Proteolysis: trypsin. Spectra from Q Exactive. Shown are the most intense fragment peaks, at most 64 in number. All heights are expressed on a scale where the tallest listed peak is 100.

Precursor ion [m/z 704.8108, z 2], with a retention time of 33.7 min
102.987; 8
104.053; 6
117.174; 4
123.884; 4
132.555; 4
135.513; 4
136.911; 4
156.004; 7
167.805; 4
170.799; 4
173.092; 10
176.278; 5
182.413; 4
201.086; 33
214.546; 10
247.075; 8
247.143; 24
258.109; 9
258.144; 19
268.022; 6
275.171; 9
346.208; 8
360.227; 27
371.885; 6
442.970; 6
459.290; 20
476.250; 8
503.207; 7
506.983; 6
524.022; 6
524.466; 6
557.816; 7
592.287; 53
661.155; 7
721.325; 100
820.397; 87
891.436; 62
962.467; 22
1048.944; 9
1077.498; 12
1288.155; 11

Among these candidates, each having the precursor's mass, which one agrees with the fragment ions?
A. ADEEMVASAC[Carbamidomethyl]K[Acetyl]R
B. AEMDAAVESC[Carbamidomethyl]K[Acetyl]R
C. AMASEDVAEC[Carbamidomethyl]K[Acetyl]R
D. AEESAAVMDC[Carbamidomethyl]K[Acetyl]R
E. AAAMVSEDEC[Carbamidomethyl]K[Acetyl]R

B.

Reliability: very high, 99%
Fragment assignments: {"imm. M": 104.053, "a2": 173.092, "b2": 201.086, "int MD": 247.075, "int DAA": 258.109, "y4": 592.287, "y5": 721.325, "y6": 820.397, "y7": 891.436, "y8": 962.467, "y9": 1077.498}